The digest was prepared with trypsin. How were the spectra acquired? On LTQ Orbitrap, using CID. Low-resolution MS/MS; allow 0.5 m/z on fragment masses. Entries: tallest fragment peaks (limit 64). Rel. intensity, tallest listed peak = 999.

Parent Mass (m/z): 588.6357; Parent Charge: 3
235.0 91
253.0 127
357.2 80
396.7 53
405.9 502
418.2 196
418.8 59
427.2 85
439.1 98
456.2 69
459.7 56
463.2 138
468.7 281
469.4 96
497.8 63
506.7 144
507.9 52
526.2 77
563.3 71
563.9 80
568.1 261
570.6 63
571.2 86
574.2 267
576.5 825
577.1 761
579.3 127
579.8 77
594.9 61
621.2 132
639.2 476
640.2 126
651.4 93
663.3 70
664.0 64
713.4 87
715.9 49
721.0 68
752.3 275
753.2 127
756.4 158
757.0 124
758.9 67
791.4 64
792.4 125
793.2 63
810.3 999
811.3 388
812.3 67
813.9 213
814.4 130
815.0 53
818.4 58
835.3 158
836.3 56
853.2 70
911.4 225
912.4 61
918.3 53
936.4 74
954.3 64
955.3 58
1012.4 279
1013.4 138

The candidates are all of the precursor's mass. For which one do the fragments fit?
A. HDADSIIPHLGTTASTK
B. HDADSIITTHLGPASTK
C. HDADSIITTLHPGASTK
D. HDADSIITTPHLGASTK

D fits best.

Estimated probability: 0.99
Ion assignments:
m/z 235.0: b2-H2O
m/z 253.0: b2
m/z 357.2: y7 2+
m/z 405.9: y8 2+
m/z 418.2: b8-H2O 2+
m/z 427.2: b8 2+
m/z 439.1: b4
m/z 456.2: y9 2+
m/z 463.2: y5
m/z 468.7: b9-H2O 2+
m/z 506.7: y10 2+
m/z 563.3: y11 2+
m/z 594.9: b11 2+
m/z 621.2: b6-H2O
m/z 639.2: b6
m/z 640.2: b6 isotope
m/z 651.4: b12 2+
m/z 663.3: y13 2+
m/z 713.4: y7
m/z 721.0: y14 2+
m/z 752.3: b7
m/z 753.2: b7 isotope
m/z 756.4: y15 2+
m/z 758.9: b15 2+
m/z 792.4: y8-H2O
m/z 793.2: y8-H2O isotope
m/z 810.3: y8
m/z 811.3: y8 isotope
m/z 813.9: y16 2+
m/z 835.3: b8-H2O
m/z 836.3: b8-H2O isotope
m/z 853.2: b8
m/z 911.4: y9
m/z 912.4: y9 isotope
m/z 936.4: b9-H2O
m/z 954.3: b9
m/z 1012.4: y10
m/z 1013.4: y10 isotope